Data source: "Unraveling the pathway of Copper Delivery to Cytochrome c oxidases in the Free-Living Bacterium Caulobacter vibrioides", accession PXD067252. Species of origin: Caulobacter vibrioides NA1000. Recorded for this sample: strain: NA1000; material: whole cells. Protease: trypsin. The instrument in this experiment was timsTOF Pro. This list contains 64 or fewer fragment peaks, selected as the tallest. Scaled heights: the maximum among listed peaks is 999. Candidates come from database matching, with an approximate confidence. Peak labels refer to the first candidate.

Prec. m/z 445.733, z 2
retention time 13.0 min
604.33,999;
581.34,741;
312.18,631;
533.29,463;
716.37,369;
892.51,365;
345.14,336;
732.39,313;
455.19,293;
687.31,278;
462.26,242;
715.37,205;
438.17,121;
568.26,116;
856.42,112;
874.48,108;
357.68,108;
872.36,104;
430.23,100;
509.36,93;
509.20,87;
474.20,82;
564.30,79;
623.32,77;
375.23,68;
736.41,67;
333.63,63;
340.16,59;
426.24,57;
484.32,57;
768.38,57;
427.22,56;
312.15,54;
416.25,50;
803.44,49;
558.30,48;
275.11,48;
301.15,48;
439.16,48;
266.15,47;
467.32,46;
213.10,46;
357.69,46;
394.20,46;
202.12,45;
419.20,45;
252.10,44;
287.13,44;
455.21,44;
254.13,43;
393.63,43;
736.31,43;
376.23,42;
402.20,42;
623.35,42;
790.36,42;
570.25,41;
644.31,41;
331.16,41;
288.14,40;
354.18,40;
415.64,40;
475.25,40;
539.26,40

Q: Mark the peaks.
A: 375.23 y3 +DIK, 462.26 y4 +S, 533.29 y5 +A, 604.33 y6 +A, 732.39 y7 +Q, 803.44 y8 +A, 287.13 b3 +SAQ, 715.37 y7-NH3, 357.69 y7-H2O 2+, 340.16 b4-H2O, 345.14 int. AASD

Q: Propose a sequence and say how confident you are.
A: SAQAASDIK
Reliability: secure, 99%
Could also be: none